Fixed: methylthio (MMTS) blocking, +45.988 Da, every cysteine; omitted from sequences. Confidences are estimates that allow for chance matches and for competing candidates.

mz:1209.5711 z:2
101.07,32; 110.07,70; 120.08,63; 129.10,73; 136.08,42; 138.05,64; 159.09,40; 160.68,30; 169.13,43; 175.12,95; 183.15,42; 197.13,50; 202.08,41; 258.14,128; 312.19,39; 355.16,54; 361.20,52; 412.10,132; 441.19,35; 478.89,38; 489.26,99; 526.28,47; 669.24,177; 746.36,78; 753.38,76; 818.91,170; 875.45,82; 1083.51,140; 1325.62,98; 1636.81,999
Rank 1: TGVCFDIPVDELSHIQEQWR
Est. probability: 0.90
Could also be: n/a
Modified residues: only the fixed ones; Matched intensity: 74%; Bonds covered: 7 of 19; Measured neutral mass: 2417.128 Da
Annotated peaks:
101.07,32 (immonium Q); 110.07,70 (immonium H); 120.08,63 (immonium F); 129.10,73 (?); 136.08,42 (?); 138.05,64 (?); 159.09,40 (immonium W); 160.68,30 (?); 169.13,43 (PV-CO internal); 175.12,95 (y1); 183.15,42 (?); 197.13,50 (PV internal); 202.08,41 (?); 258.14,128 (b3); 312.19,39 (?); 355.16,54 (?); 361.20,52 (y2); 412.10,132 (CFD internal); 441.19,35 (?); 478.89,38 (?); 489.26,99 (y3); 526.28,47 (?); 669.24,177 (b6); 746.36,78 (y5); 753.38,76 (?); 818.91,170 (y13++); 875.45,82 (y14++); 1083.51,140 (?); 1325.62,98 (?); 1636.81,999 (y13)

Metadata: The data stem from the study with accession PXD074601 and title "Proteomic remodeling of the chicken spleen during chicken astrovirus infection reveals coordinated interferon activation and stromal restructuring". The sample analysed here came from Gallus gallus. Sample conditions: strain: specific-pathogen-free White Leghorn; material: spleen; time: 4 days post-infection. Protease used: trypsin. The measurements were made on Q Exactive.